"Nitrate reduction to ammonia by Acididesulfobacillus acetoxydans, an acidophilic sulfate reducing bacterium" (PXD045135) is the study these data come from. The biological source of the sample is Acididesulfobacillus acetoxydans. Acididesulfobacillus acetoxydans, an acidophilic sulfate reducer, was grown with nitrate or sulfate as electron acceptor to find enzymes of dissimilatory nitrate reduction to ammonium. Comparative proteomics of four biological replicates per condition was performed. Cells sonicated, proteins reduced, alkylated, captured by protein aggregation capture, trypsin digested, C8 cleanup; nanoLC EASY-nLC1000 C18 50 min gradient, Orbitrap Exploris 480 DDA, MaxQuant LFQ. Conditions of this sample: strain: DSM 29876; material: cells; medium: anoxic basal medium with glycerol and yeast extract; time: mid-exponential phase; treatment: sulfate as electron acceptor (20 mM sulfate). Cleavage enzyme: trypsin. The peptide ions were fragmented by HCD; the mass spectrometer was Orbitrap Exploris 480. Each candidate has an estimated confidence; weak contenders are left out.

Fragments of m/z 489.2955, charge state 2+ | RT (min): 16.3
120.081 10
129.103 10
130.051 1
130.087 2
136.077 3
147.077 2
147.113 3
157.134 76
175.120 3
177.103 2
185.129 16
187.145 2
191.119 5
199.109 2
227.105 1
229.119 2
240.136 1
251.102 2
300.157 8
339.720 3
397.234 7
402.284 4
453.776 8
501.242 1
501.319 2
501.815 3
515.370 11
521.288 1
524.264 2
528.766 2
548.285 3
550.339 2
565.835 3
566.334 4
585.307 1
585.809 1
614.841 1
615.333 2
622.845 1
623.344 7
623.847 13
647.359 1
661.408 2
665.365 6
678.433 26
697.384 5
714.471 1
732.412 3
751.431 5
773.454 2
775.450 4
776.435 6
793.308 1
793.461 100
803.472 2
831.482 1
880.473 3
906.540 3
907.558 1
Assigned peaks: y1 147.113 | y3 402.284 | y4 515.370 | y5 678.433 | y5^2 339.720 | y6 793.461 | y6^2 397.234 | y7 906.540 | y7^2 453.776 | b2 185.129 | b3 300.157 | b6 732.412 | b7 831.482 | y1-H2O 129.103 | y1-NH3 130.087 | y5-NH3 661.408 | y6-H2O 775.450 | y6-NH3 776.435 | a2 157.134 | internal ID 229.119 | internal DYLR 548.285 | immonium Y 136.077
Proposed sequence: AIDYLRVK
ID confidence: 99%
PTMs: none; Molecular formula: C45H76N12O12; Bonds covered: 7 of 7; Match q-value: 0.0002; Measured neutral mass: 976.576 Da; Order not fixed by the main ion series: none